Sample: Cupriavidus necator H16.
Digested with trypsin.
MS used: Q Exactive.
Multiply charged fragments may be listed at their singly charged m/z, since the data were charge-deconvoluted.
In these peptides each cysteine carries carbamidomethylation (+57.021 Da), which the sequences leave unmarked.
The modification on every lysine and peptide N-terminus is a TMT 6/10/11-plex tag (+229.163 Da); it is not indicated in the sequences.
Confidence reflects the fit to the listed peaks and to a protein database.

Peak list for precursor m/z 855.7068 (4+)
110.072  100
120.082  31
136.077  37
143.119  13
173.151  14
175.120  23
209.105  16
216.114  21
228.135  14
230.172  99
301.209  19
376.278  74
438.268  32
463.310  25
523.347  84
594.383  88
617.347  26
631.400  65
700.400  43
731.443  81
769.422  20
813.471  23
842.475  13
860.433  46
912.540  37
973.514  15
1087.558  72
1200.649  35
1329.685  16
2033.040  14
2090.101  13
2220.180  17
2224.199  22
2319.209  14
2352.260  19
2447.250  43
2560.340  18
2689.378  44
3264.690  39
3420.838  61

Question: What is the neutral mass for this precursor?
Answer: Neutral mass: 3418.798 Da; formula: (m/z − 1.00728) × 4.

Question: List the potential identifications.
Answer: AHYVCLNIECGKETLAELEHAFK
Probability correct: 99%

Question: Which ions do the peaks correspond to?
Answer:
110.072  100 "imm. H"
120.082  31 "imm. F"
136.077  37 "imm. Y"
143.119  13 "?"
173.151  14 "?"
175.120  23 "?"
209.105  16 "int(HA)"
216.114  21 "?"
228.135  14 "int(LN)"
230.172  99 "intact tag"
301.209  19 "b1"
376.278  74 "y1"
438.268  32 "b2"
463.310  25 "?"
523.347  84 "y2"
594.383  88 "y3"
617.347  26 "?"
631.400  65 "?"
700.400  43 "b4"
731.443  81 "y4"
769.422  20 "?"
813.471  23 "?"
842.475  13 "y5-H2O"
860.433  46 "b5"
912.540  37 "?"
973.514  15 "b6"
1087.558  72 "b7"
1200.649  35 "b8"
1329.685  16 "b9"
2033.040  14 "b13"
2090.101  13 "?"
2220.180  17 "y15"
2224.199  22 "?"
2319.209  14 "?"
2352.260  19 "?"
2447.250  43 "b17"
2560.340  18 "b18"
2689.378  44 "b19"
3264.690  39 "?"
3420.838  61 "?"

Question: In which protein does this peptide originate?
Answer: Small ribosomal subunit protein bS6 (rpsF, Q0K9E5), residues 57 to 79.

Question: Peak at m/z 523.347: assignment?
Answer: m/z 523.347 corresponds to y2, i.e. the last 2 residues (FK), charge 1+.